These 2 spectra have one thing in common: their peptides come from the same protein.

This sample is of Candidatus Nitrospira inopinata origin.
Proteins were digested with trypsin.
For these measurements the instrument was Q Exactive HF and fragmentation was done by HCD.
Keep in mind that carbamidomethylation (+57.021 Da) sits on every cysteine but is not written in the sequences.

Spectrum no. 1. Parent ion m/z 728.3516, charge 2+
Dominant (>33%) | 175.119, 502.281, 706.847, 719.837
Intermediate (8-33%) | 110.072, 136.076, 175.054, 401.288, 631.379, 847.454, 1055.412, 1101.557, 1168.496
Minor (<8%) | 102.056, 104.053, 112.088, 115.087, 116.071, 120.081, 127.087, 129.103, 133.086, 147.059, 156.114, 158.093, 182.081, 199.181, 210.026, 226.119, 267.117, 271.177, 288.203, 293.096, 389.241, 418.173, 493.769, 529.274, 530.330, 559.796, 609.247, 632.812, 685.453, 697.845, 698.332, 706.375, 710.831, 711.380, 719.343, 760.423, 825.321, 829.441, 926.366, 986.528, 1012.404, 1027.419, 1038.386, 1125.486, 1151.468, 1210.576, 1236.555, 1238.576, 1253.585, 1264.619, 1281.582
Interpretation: [+43.0058]-MYDRSETELLR
Assignment confidence: high
Identified fragments:
- parent-NH3++, 719.837
- y1+, 175.119
- y8++, 502.281
- y7+, 847.454
- b8+, 1055.412
- imm(Y), 136.076
- y3+, 401.288
- y5+, 631.379
- b9+, 1168.496
- b1+, 175.054
- y9-NH3+, 1101.557
- y2-NH3+, 271.177
- parent-H2O++, 719.343
- b10+, 1281.582
- imm(M), 104.053
- b8-NH3+, 1038.386
- y1-NH3+, 158.093
- b6+, 825.321
- y10-NH3+, 1264.619
- a10+, 1253.585
- y6+, 760.423
- a1+, 147.059
- y8-NH3++, 493.769
- imm(R-NH3), 112.088
- b9-NH3+, 1151.468
- b4+, 609.247
- y8-NH3+, 986.528
- imm(E), 102.056
- y2+, 288.203
- y10-NH3++, 632.812
- a8+, 1027.419
- y7-H2O+, 829.441
- b7+, 926.366
- y4+, 530.330
- y9++, 559.796

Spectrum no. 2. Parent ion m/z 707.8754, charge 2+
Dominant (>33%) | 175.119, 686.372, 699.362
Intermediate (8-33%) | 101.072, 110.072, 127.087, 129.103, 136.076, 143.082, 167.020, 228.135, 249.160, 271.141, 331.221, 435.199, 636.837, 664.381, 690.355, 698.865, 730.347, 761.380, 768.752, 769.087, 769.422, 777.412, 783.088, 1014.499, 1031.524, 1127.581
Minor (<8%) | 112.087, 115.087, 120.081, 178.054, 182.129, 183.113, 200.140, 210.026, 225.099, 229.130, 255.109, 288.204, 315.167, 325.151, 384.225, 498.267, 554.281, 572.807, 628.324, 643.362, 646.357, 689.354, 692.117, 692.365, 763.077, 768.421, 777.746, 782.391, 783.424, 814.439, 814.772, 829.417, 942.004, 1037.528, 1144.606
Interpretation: [+43.0058]-VQLGGAVGETERR
Assignment confidence: high
Identified fragments:
- parent-NH3++, 699.362
- y1+, 175.119
- b2+, 271.141
- y2+, 331.221
- y12++, 636.837
- y10-NH3+, 1014.499
- imm(Q), 101.072
- int(LGG), 228.135
- y6-NH3+, 730.347
- y11-NH3+, 1127.581
- y10+, 1031.524
- y5+, 690.355
- b1+, 143.082
- parent-H2O++, 698.865
- a1+, 115.087
- y11++, 572.807
- y12-NH3++, 628.324
- y11+, 1144.606
- b3+, 384.225
- b5+, 498.267
- y7-NH3+, 829.417
- imm(R-NH3), 112.087

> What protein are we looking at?
4-alpha-glucanotransferase (malQ, A0A0S4KXX2).

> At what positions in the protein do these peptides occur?
MYDRSETELLR (1-11), VQLGGAVGETERR (621-633).

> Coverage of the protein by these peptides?
3% of the sequence (24 out of 748 residues).